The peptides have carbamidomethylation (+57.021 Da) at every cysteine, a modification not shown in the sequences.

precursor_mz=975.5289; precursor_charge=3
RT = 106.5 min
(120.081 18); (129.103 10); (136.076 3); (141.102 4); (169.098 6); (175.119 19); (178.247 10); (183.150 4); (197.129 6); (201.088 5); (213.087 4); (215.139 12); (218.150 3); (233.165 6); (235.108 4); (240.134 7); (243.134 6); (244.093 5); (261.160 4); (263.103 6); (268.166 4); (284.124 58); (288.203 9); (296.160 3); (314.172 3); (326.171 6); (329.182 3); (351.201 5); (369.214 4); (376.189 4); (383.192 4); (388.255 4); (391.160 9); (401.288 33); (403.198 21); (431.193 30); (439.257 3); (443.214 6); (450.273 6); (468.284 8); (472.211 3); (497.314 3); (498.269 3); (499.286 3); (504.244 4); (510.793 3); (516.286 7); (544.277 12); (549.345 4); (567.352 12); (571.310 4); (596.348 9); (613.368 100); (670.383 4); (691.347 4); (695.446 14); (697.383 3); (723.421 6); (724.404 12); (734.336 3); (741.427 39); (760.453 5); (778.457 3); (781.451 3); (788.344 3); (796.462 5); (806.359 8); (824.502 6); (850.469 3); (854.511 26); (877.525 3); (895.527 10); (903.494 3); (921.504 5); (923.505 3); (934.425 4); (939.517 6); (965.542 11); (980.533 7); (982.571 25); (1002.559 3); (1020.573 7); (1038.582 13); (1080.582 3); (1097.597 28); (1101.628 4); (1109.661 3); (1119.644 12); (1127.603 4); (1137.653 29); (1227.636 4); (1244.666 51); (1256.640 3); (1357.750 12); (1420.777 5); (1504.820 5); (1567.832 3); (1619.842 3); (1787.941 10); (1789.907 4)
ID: EIAEKPLGTVVPADFIFDQLQPDLLR
Assignment confidence: near certain, 99%
Modified residues: none | Molecular formula: C135H214N32O40 | Calculated mass: 2923.5695 Da | Share of listed intensity explained: 78% | Backbone bonds with an ion: 20 of 25 | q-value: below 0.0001 | Residues whose order the peaks leave open: E1-I2, P6-L7, G8-T9, P12-A13, P22-D23
Fragment ions: 120.081: immonium F | 141.102: internal PA-CO | 169.098: internal PA | 175.119: y1 | 197.129: internal VP | 201.088: internal AE | 213.087: internal PD | 215.139: a2 | 233.165: internal FI-CO | 235.108: internal DF-CO | 243.134: b2 | 244.093: internal DQ | 261.160: internal FI | 263.103: internal DF | 268.166: internal PLG | 284.124: internal PAD | 288.203: y2 | 296.160: b3-H2O | 314.172: b3 | 326.171: b6-NH3++ | 329.182: internal AEK | 369.214: internal PLGT | 376.189: internal DFI | 383.192: internal VPAD | 391.160: internal FDQ | 401.288: y3 | 431.193: internal PADF | 439.257: internal PDLL | 443.214: b4 | 468.284: internal EKPL | 499.286: y4-NH3 | 504.244: internal IFDQ | 510.793: b10-H2O++ | 544.277: internal PADFI | 567.352: internal PLGTVV | 571.310: b5 | 613.368: y5 | 691.347: internal PADFIF | 723.421: y6-H2O | 724.404: y6-NH3 | 741.427: y6 | 781.451: b7 | 854.511: y7 | 921.504: b9-H2O | 939.517: b9 | 965.542: y8-NH3 | 982.571: y8 | 1020.573: b10-H2O | 1038.582: b10 | 1097.597: y9 | 1109.661: a11 | 1119.644: b11-H2O | 1137.653: b11 | 1227.636: y10-NH3 | 1244.666: y10 | 1357.750: y11 | 1420.777: b14 | 1504.820: y12 | 1567.832: b15 | 1619.842: y13 | 1787.941: y15
Probable co-eluting peptide: QGHGPAWASSLFEDNAEFGYGMALAVAK/3 at m/z 975.46, with 218.150: y2 | 388.255: y4 | 734.336: b7 | 923.505: y9 | 1256.640: y12

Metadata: Species of origin: Moorella thermoacetica ATCC 39073. Recorded for this sample: strain: ATCC 39073. Proteins were digested with trypsin. Peptides were fragmented with HCD and the spectra were recorded on Orbitrap Fusion Lumos.